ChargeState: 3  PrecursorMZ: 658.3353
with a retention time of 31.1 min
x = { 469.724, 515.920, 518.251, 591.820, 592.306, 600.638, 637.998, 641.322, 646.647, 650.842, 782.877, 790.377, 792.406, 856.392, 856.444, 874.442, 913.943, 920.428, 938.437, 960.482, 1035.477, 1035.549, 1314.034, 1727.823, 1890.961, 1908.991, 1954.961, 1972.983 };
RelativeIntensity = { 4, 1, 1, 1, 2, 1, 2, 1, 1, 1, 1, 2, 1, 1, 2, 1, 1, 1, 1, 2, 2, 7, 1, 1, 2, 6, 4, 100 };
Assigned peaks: 1035.55 is y9+, 591.82 is y10++, 792.41 is y14++, 856.44 is y15++, 938.44 is b8+, 469.72 is b8++, 1035.48 is b9+, 518.25 is b9++, 782.88 is b14++, 1727.82 is b15+, 913.94 is b16++, 874.44 is b8-CH4SO+, 920.43 is b8-H2O+, 1972.98 is prec+
Peptide: M(+15.99)NKDTGKFPSPM(+15.99)VVYVK (confidence 99%)
Mods: oxidation on M1 and oxidation on M12
Molecular formula: C88H141N21O26S2
Calculated monoisotopic mass: 1971.9798 Da
Explained intensity: 82%
Bonds covered: 8 of 16
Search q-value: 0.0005
Protein: Calcium-activated chloride channel regulator 1 (CLCA1, F1MGZ5)
Protein's organism: Bos taurus
Observed mass: 1971.984 Da
Residues whose order the peaks leave open: M1-N2, D4-K7, S10-V14

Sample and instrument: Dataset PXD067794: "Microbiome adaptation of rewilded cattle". Species sampled: Bos taurus. The enzyme used for digestion was trypsin. Spectra from timsTOF Pro.